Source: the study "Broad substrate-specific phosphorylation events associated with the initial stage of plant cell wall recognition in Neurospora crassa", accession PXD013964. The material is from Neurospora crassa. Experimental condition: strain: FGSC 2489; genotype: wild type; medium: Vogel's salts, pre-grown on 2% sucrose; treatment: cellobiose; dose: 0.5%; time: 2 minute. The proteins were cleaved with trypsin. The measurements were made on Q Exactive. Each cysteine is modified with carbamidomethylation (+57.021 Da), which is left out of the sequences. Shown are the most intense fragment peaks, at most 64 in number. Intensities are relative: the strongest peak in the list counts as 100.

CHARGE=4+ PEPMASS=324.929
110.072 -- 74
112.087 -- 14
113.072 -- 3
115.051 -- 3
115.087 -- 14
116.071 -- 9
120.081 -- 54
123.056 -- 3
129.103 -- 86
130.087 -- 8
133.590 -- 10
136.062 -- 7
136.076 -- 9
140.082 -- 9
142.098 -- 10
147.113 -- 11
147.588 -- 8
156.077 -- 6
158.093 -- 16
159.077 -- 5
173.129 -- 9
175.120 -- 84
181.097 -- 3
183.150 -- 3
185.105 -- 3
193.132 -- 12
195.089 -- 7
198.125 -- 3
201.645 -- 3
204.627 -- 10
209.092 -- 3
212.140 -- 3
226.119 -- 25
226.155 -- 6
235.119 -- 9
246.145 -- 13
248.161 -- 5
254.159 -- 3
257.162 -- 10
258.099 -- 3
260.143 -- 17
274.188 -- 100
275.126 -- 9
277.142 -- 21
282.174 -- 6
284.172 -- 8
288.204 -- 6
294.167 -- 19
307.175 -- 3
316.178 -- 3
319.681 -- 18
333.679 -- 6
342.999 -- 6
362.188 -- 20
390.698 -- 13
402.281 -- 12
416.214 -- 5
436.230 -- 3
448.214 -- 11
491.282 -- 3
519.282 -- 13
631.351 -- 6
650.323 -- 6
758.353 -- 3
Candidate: HRPQFGGDKVR, 99%
PTMs: none
Elemental formula: C56H89N21O15
Theoretical neutral mass: 1295.6847 Da
Share of listed intensity explained: 62%
Bond coverage: 8 of 10
Organism: Neurospora crassa
Observed mass: 1295.687 Da
Ions assigned:
110.072 -- 74 (immonium H)
112.087 -- 14 (immonium R-NH3)
113.072 -- 3 (n/a)
115.051 -- 3 (internal-GG)
115.087 -- 14 (n/a)
116.071 -- 9 (n/a)
120.081 -- 54 (immonium F)
123.056 -- 3 (n/a)
129.103 -- 86 (n/a)
130.087 -- 8 (n/a)
133.590 -- 10 (n/a)
136.062 -- 7 (n/a)
136.076 -- 9 (n/a)
140.082 -- 9 (n/a)
142.098 -- 10 (n/a)
147.113 -- 11 (n/a)
147.588 -- 8 (b(2)++)
156.077 -- 6 (n/a)
158.093 -- 16 (y(1)-NH3)
159.077 -- 5 (n/a)
173.129 -- 9 (n/a)
175.120 -- 84 (y(1))
181.097 -- 3 (n/a)
183.150 -- 3 (n/a)
185.105 -- 3 (n/a)
193.132 -- 12 (y(3)-NH3++)
195.089 -- 7 (n/a)
198.125 -- 3 (internal-PQ-CO)
201.645 -- 3 (y(3)++)
204.627 -- 10 (n/a)
209.092 -- 3 (n/a)
212.140 -- 3 (n/a)
226.119 -- 25 (internal-PQ)
226.155 -- 6 (n/a)
235.119 -- 9 (n/a)
246.145 -- 13 (n/a)
248.161 -- 5 (n/a)
254.159 -- 3 (internal-RP)
257.162 -- 10 (y(2)-NH3)
258.099 -- 3 (n/a)
260.143 -- 17 (b(4)++)
274.188 -- 100 (y(2))
275.126 -- 9 (n/a)
277.142 -- 21 (b(2)-NH3)
282.174 -- 6 (n/a)
284.172 -- 8 (n/a)
288.204 -- 6 (n/a)
294.167 -- 19 (b(2))
307.175 -- 3 (y(6)-H2O++)
316.178 -- 3 (y(6)++)
319.681 -- 18 (n/a)
333.679 -- 6 (b(5)++)
342.999 -- 6 (n/a)
362.188 -- 20 (b(6)++)
390.698 -- 13 (b(7)++)
402.281 -- 12 (y(3))
416.214 -- 5 (n/a)
436.230 -- 3 (n/a)
448.214 -- 11 (b(8)++)
491.282 -- 3 (a(4))
519.282 -- 13 (b(4))
631.351 -- 6 (y(6))
650.323 -- 6 (n/a)
758.353 -- 3 (n/a)